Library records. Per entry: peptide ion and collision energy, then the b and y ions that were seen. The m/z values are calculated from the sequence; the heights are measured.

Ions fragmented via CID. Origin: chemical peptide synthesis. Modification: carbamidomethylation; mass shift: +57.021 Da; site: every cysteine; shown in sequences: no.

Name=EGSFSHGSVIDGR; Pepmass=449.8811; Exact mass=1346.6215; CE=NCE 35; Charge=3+
Peak m/z,Int.,label
174.09,1,y3++
175.12,3,y1
187.07,1,b2
230.63,55,y4++
232.14,27,y2
274.10,1,b3
280.16,14,y5++
323.68,1,y6++
347.17,85,y3
351.65,2,b7++
352.19,1,y7++
395.16,2,b8++
420.72,7,y8++
444.70,2,b9++
460.25,100,y4
464.24,47,y9++
501.24,3,b10++
508.20,1,b5
537.77,13,y10++
558.75,4,b11++
559.32,21,y5
581.29,10,y11++
587.26,2,b12++
609.80,4,y12++
645.26,1,b6
646.35,3,y6
702.28,1,b7
703.37,1,y7
789.32,1,b8
840.43,1,y8
888.38,1,b9
END

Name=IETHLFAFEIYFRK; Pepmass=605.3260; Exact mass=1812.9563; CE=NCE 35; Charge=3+
Peak m/z,Int.,label
243.13,6,b2
303.21,1,y2
307.18,2,y4++
344.18,1,b3
363.72,8,y5++
406.72,1,b7++
428.24,1,y6++
450.28,9,y3
480.25,1,b8++
481.24,2,b4
501.77,5,y7++
537.29,2,y8++
544.77,4,b9++
594.32,5,b5
601.32,1,b10++
610.83,1,y9++
613.35,21,y4
667.37,17,y10++
726.43,10,y5
735.90,23,y11++
741.39,2,b6
756.38,1,b12++
786.42,100,y12++
812.43,4,b7
834.43,7,b13++
850.94,25,y13++
855.47,5,y6
959.50,4,b8
1002.54,2,y7
1073.58,1,y8
1088.54,10,b9
1201.63,2,b10
1220.65,2,y9
1333.73,1,y10
1364.69,1,b11
1511.76,1,b12
END

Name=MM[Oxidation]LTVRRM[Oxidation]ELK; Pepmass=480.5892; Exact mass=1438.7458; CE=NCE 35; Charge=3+
Peak m/z,Int.,label
147.11,2,y1
195.12,1,y3++
260.20,23,y2
279.08,6,b2
389.24,1,y3
392.17,2,b3
424.74,2,y6++
452.75,4,b7++
474.28,14,y7++
493.21,1,b4
524.80,10,y8++
526.26,3,b8++
536.27,1,y4
581.34,45,y9++
590.79,100,b9++
647.33,27,b10++
654.86,48,y10++
692.38,1,y5
748.38,1,b6
848.48,1,y6
END

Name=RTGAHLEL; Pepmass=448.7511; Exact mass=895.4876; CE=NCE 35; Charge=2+
Peak m/z,Int.,label
132.10,1,y1
256.15,1,y4++
258.16,1,b2
261.14,2,y2
262.14,15,b5++
315.18,1,b3
318.68,18,b6++
370.70,1,y7++
374.23,7,y3
383.20,100,b7++
386.21,4,b4
511.29,1,y4
523.27,24,b5
582.32,1,y5
636.36,17,b6
639.35,1,y6
740.39,1,y7
765.40,1,b7
END

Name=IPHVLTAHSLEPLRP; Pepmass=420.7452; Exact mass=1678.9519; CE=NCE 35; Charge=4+
Peak m/z,Int.,label
174.61,1,b3++
193.13,1,y3++
211.14,1,b2
224.14,1,b4++
241.66,15,y4++
272.17,2,y2
280.68,2,b5++
290.50,1,b8+++
306.18,1,y5++
319.52,2,b9+++
331.21,1,b6++
348.20,6,b3
357.21,4,b10+++
362.72,1,y6++
374.21,1,y10+++
385.26,7,y3
400.22,26,b11+++
406.24,2,y7++
411.90,9,y11+++
432.58,1,b12+++
435.25,2,b8++
447.27,3,b4
470.27,2,b13+++
474.77,1,y8++
478.77,3,b9++
482.31,22,y4
490.61,4,y13+++
510.29,1,y9++
522.30,2,b14+++
522.96,100,y14+++
535.31,5,b10++
560.81,8,y10++
599.83,10,b11++
611.35,3,y5
617.35,2,y11++
648.36,1,b12++
661.40,1,b6
666.89,3,y12++
704.90,1,b13++
724.44,1,y6
732.44,1,b7
735.41,1,y13++
783.94,1,y14++
811.47,1,y7
869.50,1,b8
948.53,1,y8
956.53,1,b9
1019.56,1,y9
END

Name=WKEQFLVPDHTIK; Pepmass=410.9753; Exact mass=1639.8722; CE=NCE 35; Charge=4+
Peak m/z,Int.,label
147.11,2,y1
158.09,5,b2++
181.13,1,y3++
205.11,1,y5+++
222.62,1,b3++
237.47,2,y6+++
249.66,8,y4++
260.20,1,y2
270.49,3,y7+++
286.64,1,b4++
307.17,1,y5++
308.18,3,y8+++
315.18,2,b2
355.70,100,y6++
357.21,6,y9+++
360.18,10,b5++
361.24,5,y3
399.89,4,y10+++
405.23,3,y7++
416.72,2,b6++
427.55,2,b10+++
444.22,4,b3
461.77,24,y8++
466.26,5,b7++
485.60,43,y12+++
498.30,16,y4
535.31,12,y9++
572.28,3,b4
572.30,3,b9++
599.33,1,y10++
613.33,4,y5
691.35,1,b11++
710.38,33,y6
719.35,2,b5
809.45,1,y7
832.44,1,b6
922.54,1,y8
931.50,1,b7
1069.60,1,y9
END

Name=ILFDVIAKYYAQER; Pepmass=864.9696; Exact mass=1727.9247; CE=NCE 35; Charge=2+
Peak m/z,Int.,label
304.16,3,y2
374.24,2,b3
432.22,6,y3
479.24,3,y7++
489.27,10,b4
503.26,14,y4
514.76,3,y8++
532.31,1,b9++
571.30,4,y9++
588.34,21,b5
613.84,2,b10++
620.84,17,y10++
649.36,2,b11++
666.32,38,y5
678.35,11,y11++
701.42,12,b6
713.39,2,b12++
751.89,54,y12++
772.46,11,b7
777.91,2,b13++
808.43,12,y13++
829.38,100,y6
900.56,3,b8
957.48,61,y7
1028.52,84,y8
1063.62,15,b9
1141.60,52,y9
1226.68,6,b10
1240.67,12,y10
1297.72,3,b11
1355.70,6,y11
1425.78,1,b12
1502.76,4,y12
1554.82,3,b13
1615.85,1,y13
END

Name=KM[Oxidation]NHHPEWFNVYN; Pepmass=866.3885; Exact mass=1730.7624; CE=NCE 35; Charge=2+
Peak m/z,Int.,label
276.14,1,b2
296.12,2,y2
381.18,1,b6++
390.18,1,b3
395.19,1,y3
509.24,2,y4
527.24,3,b4
603.27,2,y9++
612.27,2,b9++
656.30,4,y5
664.30,18,b5
669.30,7,b10++
718.83,52,b11++
728.82,3,y11++
761.35,2,b6
800.36,100,b12++
802.34,10,y12++
842.38,4,y6
890.39,5,b7
971.43,1,y7
1068.48,16,y8
1076.47,4,b8
1205.54,4,y9
1223.54,4,b9
1337.58,2,b10
1342.60,1,y10
1436.65,1,b11
1456.64,1,y11
1599.72,1,b12
1603.67,1,y12
END

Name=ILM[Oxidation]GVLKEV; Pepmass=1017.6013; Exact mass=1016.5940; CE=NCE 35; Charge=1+
Peak m/z,Int.,label
374.21,2,b3
375.22,6,y3
431.23,4,b4
488.31,11,y4
530.30,36,b5
587.38,2,y5
643.38,44,b6
644.40,12,y6
771.48,15,b7
791.43,13,y7
900.52,100,b8
904.52,2,y8
END